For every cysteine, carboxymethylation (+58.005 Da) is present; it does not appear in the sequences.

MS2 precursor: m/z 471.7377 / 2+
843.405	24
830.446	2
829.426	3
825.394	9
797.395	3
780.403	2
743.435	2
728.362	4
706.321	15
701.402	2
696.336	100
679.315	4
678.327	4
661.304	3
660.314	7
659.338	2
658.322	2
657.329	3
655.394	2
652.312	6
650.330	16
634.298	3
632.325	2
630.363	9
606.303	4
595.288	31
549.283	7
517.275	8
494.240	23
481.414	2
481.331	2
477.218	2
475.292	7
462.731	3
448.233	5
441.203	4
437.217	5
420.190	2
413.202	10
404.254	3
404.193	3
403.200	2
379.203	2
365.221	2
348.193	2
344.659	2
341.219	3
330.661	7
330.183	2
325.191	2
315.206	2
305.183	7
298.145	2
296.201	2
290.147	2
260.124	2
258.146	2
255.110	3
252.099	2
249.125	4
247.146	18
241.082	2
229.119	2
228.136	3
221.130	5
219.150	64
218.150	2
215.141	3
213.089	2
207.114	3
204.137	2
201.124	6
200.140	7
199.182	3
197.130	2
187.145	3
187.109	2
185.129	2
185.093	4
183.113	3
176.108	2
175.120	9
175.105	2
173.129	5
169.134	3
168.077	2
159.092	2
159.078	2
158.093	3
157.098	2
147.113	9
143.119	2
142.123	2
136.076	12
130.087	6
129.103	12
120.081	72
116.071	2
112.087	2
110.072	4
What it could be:
1. VFTTGFS(+27.99)R - 0.90
Molecular formula: C43H63N11O13; Explained intensity: 58%; Bonds covered: 7 of 7; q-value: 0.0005; Residues whose order the peaks leave open: none
Explained peaks:
175.12  y1 +R
290.15  y2 +S(+27.99)
437.22  y3 +F
494.24  y4 +G
595.29  y5 +T
298.15  y5^2
696.34  y6 +T
843.41  y7 +F
247.15  b2 +VF
348.19  b3 +T
158.09  y1-NH3
420.19  y3-NH3
678.33  y6-H2O
679.32  y6-NH3
825.39  y7-H2O
413.20  y7-H2O^2
330.18  b3-H2O
219.15  a2
462.73  precursor-H2O^2
159.08  int. TG
221.13  int. FT-CO
249.13  int. FT
260.12  int. TTG
112.09  immonium R-NH3
120.08  immonium F

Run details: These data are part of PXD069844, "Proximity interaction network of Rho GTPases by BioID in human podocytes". Sample source (organism): Homo sapiens. Experimental condition: material: immortalized podocytes, streptavidin pulldown; treatment: BioID bait Rac1; genotype: nucleotide-free mutant. The digest was prepared with trypsin. For these measurements the instrument was Orbitrap Fusion.